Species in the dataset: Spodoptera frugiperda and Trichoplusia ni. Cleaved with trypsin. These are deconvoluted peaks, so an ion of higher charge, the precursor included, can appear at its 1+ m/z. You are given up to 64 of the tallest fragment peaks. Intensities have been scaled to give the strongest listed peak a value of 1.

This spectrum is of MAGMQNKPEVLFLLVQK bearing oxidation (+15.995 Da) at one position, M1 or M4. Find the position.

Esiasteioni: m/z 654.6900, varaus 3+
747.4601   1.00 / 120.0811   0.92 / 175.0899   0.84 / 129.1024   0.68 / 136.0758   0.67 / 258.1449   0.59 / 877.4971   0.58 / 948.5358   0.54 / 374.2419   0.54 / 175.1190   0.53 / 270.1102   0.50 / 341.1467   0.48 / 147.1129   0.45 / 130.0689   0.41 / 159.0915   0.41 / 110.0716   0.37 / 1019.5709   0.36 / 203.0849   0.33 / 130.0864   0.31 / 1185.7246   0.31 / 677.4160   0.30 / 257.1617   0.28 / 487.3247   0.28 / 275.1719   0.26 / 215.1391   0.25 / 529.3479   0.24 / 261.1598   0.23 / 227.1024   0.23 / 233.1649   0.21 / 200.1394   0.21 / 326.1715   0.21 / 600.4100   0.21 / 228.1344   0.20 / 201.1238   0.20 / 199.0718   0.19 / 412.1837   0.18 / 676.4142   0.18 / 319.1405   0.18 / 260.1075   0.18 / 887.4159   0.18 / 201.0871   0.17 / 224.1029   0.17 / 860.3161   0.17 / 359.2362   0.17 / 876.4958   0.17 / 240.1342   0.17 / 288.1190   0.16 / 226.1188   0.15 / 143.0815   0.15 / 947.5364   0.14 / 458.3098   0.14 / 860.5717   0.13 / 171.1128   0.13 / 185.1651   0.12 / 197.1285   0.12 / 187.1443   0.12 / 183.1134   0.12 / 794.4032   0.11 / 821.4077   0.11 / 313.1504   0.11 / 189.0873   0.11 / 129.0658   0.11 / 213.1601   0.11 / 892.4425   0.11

The fragment evidence, b2 at 203.0849 and b3 at 260.1075, agrees with M4 but not with M1. Modification site M4, peptide MAGM(ox)QNKPEVLFLLVQK.

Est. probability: 0.98
Ions assigned:
- immonium F, 120.0811
- y1-H2O, 129.1024
- y1-NH3, 130.0864
- y1, 147.1129
- a2, 175.0899
- b2, 203.0849
- y2-H2O, 257.1617
- y2-NH3, 258.1449
- b3, 260.1075
- y2, 275.1719
- int. PEV, 326.1715
- y3, 374.2419
- y4, 487.3247
- y5, 600.4100
- y7, 860.5717
- y10, 1185.7246